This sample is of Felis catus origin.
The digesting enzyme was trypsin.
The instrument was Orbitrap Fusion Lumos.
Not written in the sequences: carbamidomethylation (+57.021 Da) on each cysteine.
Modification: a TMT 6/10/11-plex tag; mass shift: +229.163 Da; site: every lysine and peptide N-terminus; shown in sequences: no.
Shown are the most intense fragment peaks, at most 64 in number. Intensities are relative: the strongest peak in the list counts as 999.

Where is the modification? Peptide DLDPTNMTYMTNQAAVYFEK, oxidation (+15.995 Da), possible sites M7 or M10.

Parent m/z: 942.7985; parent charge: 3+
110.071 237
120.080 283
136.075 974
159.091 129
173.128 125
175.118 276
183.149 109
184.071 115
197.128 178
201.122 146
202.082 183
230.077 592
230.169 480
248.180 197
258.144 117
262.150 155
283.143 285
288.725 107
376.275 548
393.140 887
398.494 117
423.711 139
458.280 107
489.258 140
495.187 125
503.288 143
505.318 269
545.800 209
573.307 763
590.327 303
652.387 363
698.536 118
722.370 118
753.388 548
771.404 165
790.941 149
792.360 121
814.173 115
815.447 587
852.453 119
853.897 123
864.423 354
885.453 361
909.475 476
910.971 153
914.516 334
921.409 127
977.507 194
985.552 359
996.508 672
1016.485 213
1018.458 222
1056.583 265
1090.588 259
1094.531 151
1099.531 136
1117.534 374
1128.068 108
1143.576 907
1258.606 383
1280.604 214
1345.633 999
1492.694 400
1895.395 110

The modification lies on M10, hence DLDPTNMTYM(+15.99)TNQAAVYFEK. The observation of b7 at 1016.485, b8 at 1117.534 and b9 at 1280.604 is consistent with M10 and inconsistent with M7.

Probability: 99%
Fragment matches:
- F immonium, 120.08
- Y immonium, 136.08
- intact tag, 230.17
- y1, 376.28
- b2, 458.28
- y2, 505.32
- b3, 573.31
- y3, 652.39
- b5-H2O, 753.39
- b5, 771.40
- y4, 815.45
- b6, 885.45
- y5, 914.52
- y6, 985.55
- b7, 1016.49
- y7, 1056.58
- b8-H2O, 1099.53
- b8, 1117.53
- b9, 1280.60